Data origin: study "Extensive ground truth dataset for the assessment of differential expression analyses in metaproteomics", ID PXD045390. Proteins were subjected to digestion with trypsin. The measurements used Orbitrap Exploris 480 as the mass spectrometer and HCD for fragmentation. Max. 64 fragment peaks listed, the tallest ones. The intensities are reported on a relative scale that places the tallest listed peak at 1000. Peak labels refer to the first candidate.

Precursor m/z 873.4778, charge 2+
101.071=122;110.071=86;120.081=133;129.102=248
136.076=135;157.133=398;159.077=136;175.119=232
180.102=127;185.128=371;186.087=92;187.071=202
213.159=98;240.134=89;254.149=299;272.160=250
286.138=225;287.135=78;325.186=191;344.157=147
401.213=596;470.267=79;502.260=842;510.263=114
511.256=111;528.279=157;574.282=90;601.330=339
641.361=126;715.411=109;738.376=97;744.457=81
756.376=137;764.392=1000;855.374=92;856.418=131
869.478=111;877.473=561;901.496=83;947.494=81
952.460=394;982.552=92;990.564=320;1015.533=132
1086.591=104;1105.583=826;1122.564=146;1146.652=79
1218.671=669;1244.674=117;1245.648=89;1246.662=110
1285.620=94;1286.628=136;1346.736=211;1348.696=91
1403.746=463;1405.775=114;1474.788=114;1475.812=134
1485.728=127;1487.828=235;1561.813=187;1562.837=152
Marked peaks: y6 764.392, y4 502.260, y9 1105.583, y10 1218.671, y3 401.213, y7 877.473, y12 1403.746, a2 157.133, b2 185.128, y5 601.330, y8 990.564, b3-H2O 254.149, b3 272.160, y1 175.119, y11 1346.736, b4-H2O 325.186, y14 1561.813, b6 528.279, SAGQ internal 344.157, b8 756.376, SA internal 159.077, imm(Y) 136.076, b7 641.361, imm(Q) 101.071, b12 1244.674, b6-H2O 510.263, y13 1474.788, b6-NH3 511.256, b9 869.478, b8-H2O 738.376, GQ internal 186.087, b10 982.552, y2-NH3 287.135
Best candidate: ALSAGQLDLLYVTPER
P(correct): 99%
Modifications: none
Elemental formula: C78H128N20O25
Error: +2.9 ppm
Intensity explained: 70%
Bonds covered: 13 of 15
Measured neutral mass: 1744.941 Da
Order not fixed by the main ion series: A1-L2, P14-E15
Further peaks fit a co-eluting peptide: EGVIGATSQQYPLMM[+15.9949]AALGVEAIKK (3+), giving b2 187.071, b3 286.138, y7 744.457, y11 1146.652, y14 1487.828